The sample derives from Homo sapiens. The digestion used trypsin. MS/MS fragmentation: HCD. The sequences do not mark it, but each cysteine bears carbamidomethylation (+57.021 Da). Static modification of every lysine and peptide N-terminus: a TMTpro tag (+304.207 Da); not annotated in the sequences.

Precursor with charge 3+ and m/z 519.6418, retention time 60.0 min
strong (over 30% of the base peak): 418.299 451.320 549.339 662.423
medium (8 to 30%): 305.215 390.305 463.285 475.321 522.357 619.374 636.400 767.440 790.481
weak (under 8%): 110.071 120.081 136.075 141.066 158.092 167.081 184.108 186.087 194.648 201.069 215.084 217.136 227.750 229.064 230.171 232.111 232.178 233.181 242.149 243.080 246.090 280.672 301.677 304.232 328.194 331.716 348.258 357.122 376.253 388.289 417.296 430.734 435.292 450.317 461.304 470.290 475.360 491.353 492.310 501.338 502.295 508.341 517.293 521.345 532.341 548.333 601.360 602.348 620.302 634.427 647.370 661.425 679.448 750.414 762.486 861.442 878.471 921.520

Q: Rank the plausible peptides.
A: LMLQMNAK, 0.99

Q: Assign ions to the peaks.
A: NA-CO internal (158.092) | NA internal (186.087) | LQ internal (242.149) | MN internal (246.090) | intact tag (305.215) | a(1) (390.305) | b(1) (418.299) | y(1) (451.320) | a(2) (521.345) | y(2) (522.357) | b(2) (549.339) | y(3)-NH3 (619.374) | a(3) (634.427) | y(3) (636.400) | b(3) (662.423) | y(4)-NH3 (750.414) | a(4) (762.486) | y(4) (767.440) | b(4) (790.481) | y(5)-NH3 (878.471) | b(5) (921.520)

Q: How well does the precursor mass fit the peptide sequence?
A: Expected m/z 519.6431; deviation -2.5 ppm.

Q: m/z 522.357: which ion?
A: m/z 522.357 is due to y(2), that is, the last 2 residues (AK), charge 1+.

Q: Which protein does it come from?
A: M-phase phosphoprotein 6 (MPHOSPH6, Q99547), residues 87 to 94.

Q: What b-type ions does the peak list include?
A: b1, b2, b3, b4 and b5.